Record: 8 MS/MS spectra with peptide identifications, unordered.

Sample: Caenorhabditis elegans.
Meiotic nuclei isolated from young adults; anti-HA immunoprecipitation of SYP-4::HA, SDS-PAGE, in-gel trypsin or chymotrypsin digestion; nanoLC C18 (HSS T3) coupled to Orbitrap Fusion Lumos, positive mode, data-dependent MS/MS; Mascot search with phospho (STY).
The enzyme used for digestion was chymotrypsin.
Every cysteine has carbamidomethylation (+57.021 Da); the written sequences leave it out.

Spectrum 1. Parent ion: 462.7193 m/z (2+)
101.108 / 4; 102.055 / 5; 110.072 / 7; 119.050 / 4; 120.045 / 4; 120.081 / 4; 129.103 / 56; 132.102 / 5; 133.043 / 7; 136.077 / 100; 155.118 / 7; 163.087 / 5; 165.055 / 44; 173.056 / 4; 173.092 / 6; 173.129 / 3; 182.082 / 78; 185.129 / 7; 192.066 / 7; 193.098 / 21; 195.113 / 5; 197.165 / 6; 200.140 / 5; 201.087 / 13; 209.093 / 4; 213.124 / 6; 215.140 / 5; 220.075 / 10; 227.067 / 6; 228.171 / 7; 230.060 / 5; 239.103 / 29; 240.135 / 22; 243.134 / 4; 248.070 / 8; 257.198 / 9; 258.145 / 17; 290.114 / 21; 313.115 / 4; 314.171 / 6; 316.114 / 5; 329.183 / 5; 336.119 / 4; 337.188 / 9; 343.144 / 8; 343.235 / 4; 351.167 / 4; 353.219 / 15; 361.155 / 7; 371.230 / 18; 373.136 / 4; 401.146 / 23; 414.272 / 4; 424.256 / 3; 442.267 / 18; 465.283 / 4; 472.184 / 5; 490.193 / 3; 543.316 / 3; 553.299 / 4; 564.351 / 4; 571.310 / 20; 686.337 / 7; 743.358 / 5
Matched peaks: 182.082 -> y1 | 239.103 -> y2 | 258.145 -> b2 | 371.230 -> b3 | 442.267 -> b4 | 571.310 -> b5 | 686.337 -> b6 | 743.358 -> b7 | 336.119 -> y3-H2O | 240.135 -> b2-H2O | 353.219 -> b3-H2O | 424.256 -> b4-H2O | 213.124 -> b4-NH3++ | 553.299 -> b5-H2O | 101.108 -> a1 | 343.235 -> a3 | 414.272 -> a4 | 543.316 -> a5 | 173.056 -> int(DG) | 173.092 -> int(AE-CO) | 185.129 -> int(LA) | 201.087 -> int(AE) | 215.140 -> int(EL-CO) | 243.134 -> int(EL) | 314.171 -> int(ELA) | 316.114 -> int(AED) | 373.136 -> int(AEDG) | 102.055 -> imm E | 136.077 -> imm Y
Proposed peptides: {"KELAEDGY": 0.99}
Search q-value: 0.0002

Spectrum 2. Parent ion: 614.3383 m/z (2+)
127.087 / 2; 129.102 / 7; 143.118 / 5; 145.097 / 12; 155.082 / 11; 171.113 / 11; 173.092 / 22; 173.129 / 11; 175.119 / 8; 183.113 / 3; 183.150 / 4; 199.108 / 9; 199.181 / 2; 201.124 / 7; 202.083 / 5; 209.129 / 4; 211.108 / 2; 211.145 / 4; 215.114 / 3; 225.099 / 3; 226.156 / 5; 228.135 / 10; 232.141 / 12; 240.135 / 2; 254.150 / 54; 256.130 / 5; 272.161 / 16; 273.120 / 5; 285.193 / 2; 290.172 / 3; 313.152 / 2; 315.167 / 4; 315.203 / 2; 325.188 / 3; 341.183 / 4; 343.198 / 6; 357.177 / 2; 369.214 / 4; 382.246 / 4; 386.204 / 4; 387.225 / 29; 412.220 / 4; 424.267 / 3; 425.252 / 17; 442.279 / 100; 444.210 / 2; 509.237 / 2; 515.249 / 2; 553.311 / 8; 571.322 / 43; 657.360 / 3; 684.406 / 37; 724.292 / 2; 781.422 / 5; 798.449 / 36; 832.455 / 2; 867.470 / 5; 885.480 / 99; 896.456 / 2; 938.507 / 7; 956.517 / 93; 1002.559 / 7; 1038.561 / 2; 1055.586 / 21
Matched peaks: 175.119 -> y1 | 232.141 -> y2 | 442.279 -> y4 | 571.322 -> y5 | 684.406 -> y6 | 798.449 -> y7 | 885.480 -> y8 | 956.517 -> y9 | 1055.586 -> y10 | 173.092 -> b2 | 272.161 -> b3 | 343.198 -> b4 | 657.360 -> b7 | 215.114 -> y2-NH3 | 424.267 -> y4-H2O | 425.252 -> y4-NH3 | 553.311 -> y5-H2O | 781.422 -> y7-NH3 | 867.470 -> y8-H2O | 938.507 -> y9-H2O | 1038.561 -> y10-NH3 | 155.082 -> b2-H2O | 254.150 -> b3-H2O | 325.188 -> b4-H2O | 412.220 -> b5-H2O | 145.097 -> a2 | 315.203 -> a4 | 143.118 -> int(VA-CO) | 171.113 -> int(VA) | 173.129 -> int(TV-CO) | 183.113 -> int(TV-H2O) | 183.150 -> int(PI-CO) | 201.124 -> int(TV) | 202.083 -> int(SN) | 211.145 -> int(PI) | 228.135 -> int(NL) | 273.120 -> int(ASN) | 315.167 -> int(SNL) | 357.177 -> int(NLE) | 386.204 -> int(ASNL) | 444.210 -> int(SNLE)
Proposed peptides: {"ATVASNLEPIGR": 0.99}
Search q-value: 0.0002

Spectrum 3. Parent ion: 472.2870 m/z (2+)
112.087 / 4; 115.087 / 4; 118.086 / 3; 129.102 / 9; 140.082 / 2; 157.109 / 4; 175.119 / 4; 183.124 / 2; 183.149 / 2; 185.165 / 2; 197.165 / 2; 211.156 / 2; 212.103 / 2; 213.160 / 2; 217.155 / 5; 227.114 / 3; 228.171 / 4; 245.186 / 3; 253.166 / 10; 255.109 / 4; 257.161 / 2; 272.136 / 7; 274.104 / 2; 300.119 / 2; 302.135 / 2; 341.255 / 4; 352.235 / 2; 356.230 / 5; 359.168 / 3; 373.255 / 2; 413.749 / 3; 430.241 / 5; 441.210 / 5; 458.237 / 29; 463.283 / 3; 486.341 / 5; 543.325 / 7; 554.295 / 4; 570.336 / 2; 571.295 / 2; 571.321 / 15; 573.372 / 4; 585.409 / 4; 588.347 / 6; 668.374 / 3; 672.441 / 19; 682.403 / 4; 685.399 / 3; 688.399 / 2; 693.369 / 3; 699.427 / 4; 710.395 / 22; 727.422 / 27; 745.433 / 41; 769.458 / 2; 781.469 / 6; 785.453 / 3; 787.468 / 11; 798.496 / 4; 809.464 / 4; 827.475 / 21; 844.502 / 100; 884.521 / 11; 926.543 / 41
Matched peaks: 118.086 -> y1 | 217.155 -> y2 | 373.255 -> y3 | 486.341 -> y4 | 585.409 -> y5 | 672.441 -> y6 | 787.468 -> y7 | 272.136 -> b2 | 359.168 -> b3 | 458.237 -> b4 | 571.321 -> b5 | 727.422 -> b6 | 413.749 -> b7++ | 356.230 -> y3-NH3 | 769.458 -> y7-H2O | 255.109 -> b2-NH3 | 441.210 -> b4-NH3 | 554.295 -> b5-NH3 | 710.395 -> b6-NH3 | 809.464 -> b7-NH3 | 430.241 -> a4 | 543.325 -> a5 | 699.427 -> a6 | 463.283 -> p-H2O++ | 302.135 -> int(DSV) | 112.087 -> imm R-NH3
Proposed peptides: {"RDSVIRVV": 0.99}
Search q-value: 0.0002

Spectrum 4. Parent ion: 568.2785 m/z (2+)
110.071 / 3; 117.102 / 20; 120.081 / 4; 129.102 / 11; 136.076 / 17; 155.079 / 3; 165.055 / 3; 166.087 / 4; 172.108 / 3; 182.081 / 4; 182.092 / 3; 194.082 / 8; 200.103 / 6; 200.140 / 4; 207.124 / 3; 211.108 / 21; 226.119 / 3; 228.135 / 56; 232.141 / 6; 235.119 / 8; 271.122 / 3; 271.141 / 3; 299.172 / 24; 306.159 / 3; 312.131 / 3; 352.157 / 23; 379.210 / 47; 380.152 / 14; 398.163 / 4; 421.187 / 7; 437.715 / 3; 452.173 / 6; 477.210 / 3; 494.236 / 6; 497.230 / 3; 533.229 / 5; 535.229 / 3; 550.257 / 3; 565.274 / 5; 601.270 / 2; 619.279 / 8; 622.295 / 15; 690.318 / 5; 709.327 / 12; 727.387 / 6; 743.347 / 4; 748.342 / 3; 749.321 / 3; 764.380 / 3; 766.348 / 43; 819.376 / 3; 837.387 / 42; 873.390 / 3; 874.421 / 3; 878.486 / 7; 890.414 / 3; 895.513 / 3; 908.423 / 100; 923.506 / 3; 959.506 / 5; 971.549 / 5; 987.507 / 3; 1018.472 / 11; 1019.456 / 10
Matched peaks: 166.087 -> y1 | 379.210 -> y3 | 494.236 -> y4 | 565.274 -> y5 | 622.295 -> y6 | 709.327 -> y7 | 766.348 -> y8 | 837.387 -> y9 | 908.423 -> y10 | 228.135 -> b2 | 299.172 -> b3 | 477.210 -> y4-NH3 | 748.342 -> y8-H2O | 749.321 -> y8-NH3 | 819.376 -> y9-H2O | 890.414 -> y10-H2O | 1018.472 -> y11-H2O | 1019.456 -> y11-NH3 | 211.108 -> b2-NH3 | 200.140 -> a2 | 172.108 -> int(QA-CO) | 200.103 -> int(QA) | 271.141 -> int(QAA) | 120.081 -> imm F
Proposed peptides: {"VQAAGSGAN[Deamidated]GRF": 0.99}
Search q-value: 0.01

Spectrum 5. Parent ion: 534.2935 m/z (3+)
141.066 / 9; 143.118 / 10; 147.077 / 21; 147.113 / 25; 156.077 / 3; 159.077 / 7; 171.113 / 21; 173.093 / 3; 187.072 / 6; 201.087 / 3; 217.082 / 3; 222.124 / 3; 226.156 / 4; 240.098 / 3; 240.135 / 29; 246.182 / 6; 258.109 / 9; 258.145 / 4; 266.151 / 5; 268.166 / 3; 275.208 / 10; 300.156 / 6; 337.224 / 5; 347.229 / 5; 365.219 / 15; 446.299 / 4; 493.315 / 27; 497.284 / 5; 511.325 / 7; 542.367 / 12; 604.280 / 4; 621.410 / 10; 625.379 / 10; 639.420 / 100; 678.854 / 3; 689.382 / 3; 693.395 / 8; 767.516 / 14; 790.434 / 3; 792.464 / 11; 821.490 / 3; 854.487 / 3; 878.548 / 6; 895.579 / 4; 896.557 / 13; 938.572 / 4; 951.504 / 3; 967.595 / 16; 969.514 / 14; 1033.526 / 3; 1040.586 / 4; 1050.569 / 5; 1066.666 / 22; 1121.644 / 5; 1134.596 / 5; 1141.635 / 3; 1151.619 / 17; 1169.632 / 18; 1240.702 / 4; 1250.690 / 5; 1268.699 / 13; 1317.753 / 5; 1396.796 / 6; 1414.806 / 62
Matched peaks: 147.113 -> y1 | 246.182 -> y2 | 347.229 -> y3 | 446.299 -> y4 | 689.382 -> y6 | 790.434 -> y7 | 1317.753 -> y11 | 1414.806 -> y12 | 187.072 -> b2 | 1396.796 -> y12-H2O | 159.077 -> a2
Proposed peptides: {"ADPKRDKTQDVTVK": 0.99}
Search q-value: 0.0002

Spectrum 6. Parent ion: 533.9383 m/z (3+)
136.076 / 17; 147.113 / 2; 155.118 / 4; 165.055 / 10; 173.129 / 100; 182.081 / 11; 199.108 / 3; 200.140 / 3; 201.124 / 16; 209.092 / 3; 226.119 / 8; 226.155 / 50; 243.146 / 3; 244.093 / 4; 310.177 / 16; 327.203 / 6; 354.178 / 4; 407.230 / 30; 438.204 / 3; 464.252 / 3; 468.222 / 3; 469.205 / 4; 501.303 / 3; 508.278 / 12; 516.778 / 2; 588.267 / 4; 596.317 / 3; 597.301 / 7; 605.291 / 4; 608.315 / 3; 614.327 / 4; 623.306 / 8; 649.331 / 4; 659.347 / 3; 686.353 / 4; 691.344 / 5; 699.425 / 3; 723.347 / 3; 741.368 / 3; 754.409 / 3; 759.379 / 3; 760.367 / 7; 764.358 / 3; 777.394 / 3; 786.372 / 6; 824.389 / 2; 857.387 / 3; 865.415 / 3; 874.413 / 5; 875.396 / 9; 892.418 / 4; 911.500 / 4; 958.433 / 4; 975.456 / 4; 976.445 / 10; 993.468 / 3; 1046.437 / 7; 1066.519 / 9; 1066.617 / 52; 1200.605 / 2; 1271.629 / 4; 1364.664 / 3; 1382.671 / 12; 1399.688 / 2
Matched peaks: 182.081 -> y1 | 310.177 -> y2 | 407.230 -> y3 | 508.278 -> y4 | 623.306 -> y5 | 786.372 -> y6 | 1271.629 -> y10 | 1399.688 -> y11 | 201.124 -> b2 | 686.353 -> b6 | 597.301 -> b10++ | 605.291 -> y5-H2O | 1382.671 -> y11-NH3 | 691.344 -> y11-H2O++ | 741.368 -> y12-NH3++ | 173.129 -> a2 | 199.108 -> int(TP) | 226.155 -> int(PK) | 243.146 -> int(KN) | 244.093 -> int(QD) | 327.203 -> int(TPK) | 136.076 -> imm Y
Proposed peptides: {"TVQDKNKYN[Deamidated]TPKY": 0.99}
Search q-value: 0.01

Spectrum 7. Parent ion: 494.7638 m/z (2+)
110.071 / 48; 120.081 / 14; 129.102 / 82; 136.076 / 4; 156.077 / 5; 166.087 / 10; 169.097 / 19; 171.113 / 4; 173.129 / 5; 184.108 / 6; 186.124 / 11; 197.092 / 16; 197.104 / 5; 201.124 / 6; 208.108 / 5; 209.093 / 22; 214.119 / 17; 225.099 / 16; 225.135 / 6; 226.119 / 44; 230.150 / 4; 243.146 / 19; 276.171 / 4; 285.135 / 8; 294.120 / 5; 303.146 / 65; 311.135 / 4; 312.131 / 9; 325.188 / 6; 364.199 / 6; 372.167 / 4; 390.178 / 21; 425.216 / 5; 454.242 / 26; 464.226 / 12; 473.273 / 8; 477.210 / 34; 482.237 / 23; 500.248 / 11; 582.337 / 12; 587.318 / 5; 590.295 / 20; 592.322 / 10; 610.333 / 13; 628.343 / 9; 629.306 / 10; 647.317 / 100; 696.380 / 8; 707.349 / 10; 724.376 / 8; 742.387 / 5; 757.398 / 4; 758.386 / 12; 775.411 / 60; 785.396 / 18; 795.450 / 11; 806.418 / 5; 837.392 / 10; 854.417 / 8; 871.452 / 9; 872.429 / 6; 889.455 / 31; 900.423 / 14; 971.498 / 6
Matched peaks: 166.087 -> y1 | 303.146 -> y2 | 390.178 -> y3 | 477.210 -> y4 | 590.295 -> y5 | 647.317 -> y6 | 775.411 -> y7 | 889.455 -> y8 | 214.119 -> b2 | 285.135 -> y2-H2O | 372.167 -> y3-H2O | 629.306 -> y6-H2O | 757.398 -> y7-H2O | 758.386 -> y7-NH3 | 872.429 -> y8-NH3 | 197.092 -> b2-NH3 | 325.188 -> b3-NH3 | 806.418 -> b8-NH3 | 186.124 -> a2 | 171.113 -> int(GL) | 173.129 -> int(LS-CO) | 197.104 -> int(SH-CO) | 201.124 -> int(LS) | 225.099 -> int(SH) | 243.146 -> int(NK) | 294.120 -> int(SSH-H2O) | 312.131 -> int(SSH) | 425.216 -> int(LSSH) | 110.071 -> imm H | 120.081 -> imm F
Proposed peptides: {"VNKGLSSHF": 0.99}
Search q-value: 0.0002

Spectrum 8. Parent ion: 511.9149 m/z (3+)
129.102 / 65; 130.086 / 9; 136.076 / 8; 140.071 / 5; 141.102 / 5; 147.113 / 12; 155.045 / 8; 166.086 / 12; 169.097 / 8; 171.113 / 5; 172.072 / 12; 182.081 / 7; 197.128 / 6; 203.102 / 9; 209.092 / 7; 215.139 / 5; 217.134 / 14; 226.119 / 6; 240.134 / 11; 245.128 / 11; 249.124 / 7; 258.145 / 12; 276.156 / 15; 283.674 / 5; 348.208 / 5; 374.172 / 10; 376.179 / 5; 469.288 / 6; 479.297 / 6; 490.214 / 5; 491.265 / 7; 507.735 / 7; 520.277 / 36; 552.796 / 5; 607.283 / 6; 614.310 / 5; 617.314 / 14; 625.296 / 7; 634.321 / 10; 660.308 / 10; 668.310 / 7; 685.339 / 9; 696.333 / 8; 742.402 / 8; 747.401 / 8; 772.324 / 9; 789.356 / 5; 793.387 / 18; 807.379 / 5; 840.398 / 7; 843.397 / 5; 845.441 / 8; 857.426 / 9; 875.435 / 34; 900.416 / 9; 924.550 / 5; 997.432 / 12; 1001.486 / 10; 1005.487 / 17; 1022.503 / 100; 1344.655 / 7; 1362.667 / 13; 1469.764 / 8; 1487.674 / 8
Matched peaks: 147.113 -> y1 | 276.156 -> y2 | 520.277 -> y4 | 634.321 -> y5 | 552.796 -> y9++ | 617.314 -> y10++ | 1362.667 -> y11 | 172.072 -> b2 | 772.324 -> b7 | 900.416 -> b8 | 507.735 -> b9++ | 129.102 -> y1-H2O | 130.086 -> y1-NH3 | 258.145 -> y2-H2O | 1344.655 -> y11-H2O | 155.045 -> b2-NH3 | 997.432 -> b9-NH3 | 374.172 -> int(PFE)
Proposed peptides: {"GNEEREGKNPFEK": 0.99}
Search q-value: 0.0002